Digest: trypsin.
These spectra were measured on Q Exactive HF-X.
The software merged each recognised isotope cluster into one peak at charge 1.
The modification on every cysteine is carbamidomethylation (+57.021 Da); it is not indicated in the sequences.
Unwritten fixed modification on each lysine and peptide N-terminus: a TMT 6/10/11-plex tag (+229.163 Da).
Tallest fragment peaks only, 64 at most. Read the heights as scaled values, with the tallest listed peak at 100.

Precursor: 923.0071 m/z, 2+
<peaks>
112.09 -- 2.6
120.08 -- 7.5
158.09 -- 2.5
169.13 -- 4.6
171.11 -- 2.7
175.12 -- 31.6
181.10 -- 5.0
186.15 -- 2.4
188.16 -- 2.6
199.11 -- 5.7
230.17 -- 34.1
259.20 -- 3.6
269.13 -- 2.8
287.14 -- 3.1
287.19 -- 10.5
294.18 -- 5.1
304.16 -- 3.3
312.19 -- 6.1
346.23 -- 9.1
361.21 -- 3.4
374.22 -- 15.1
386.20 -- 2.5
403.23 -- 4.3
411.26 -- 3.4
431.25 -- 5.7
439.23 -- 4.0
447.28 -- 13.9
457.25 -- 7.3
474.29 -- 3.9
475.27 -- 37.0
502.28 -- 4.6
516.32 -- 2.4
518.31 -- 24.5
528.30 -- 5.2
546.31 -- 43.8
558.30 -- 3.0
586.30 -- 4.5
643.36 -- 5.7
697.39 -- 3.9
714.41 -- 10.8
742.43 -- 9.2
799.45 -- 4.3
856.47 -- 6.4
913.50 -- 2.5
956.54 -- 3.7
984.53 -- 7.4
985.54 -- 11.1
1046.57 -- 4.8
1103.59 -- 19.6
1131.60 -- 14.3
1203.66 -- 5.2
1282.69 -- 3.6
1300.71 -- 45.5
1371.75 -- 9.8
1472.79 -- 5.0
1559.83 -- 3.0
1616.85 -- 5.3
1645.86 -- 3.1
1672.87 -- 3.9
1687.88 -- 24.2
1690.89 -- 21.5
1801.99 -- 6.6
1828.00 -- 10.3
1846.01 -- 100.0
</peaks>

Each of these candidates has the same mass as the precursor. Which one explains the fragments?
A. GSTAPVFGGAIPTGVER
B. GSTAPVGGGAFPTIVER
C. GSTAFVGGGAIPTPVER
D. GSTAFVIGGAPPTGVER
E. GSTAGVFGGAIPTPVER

The answer is B. Compare the matched b and y ions: 10 for A, 18 for B, 7 for C, 7 for D and 7 for E.

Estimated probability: 99%
Fragment ions: 112.09 [R-NH3 immonium]; 120.08 [F immonium]; 158.09 [y1-NH3]; 171.11 [internal PT-CO]; 175.12 [y1]; 181.10 [internal PT-H2O]; 199.11 [internal PT]; 230.17 [whole tag]; 259.20 [a1]; 287.14 [y2-NH3]; 287.19 [b1]; 294.18 [internal PTI-H2O]; 304.16 [y2]; 312.19 [internal PTI]; 346.23 [a2]; 374.22 [b2]; 386.20 [y3-NH3]; 403.23 [y3]; 411.26 [internal PTIV]; 439.23 [internal PVGGGA]; 447.28 [a3]; 475.27 [b3]; 516.32 [y4]; 518.31 [a4]; 528.30 [b4-H2O]; 546.31 [b4]; 643.36 [b5]; 697.39 [y6-NH3]; 714.41 [y6]; 742.43 [b6]; 799.45 [b7]; 856.47 [b8]; 913.50 [b9]; 956.54 [a10]; 984.53 [b10]; 1046.57 [y10]; 1103.59 [y11]; 1131.60 [b11]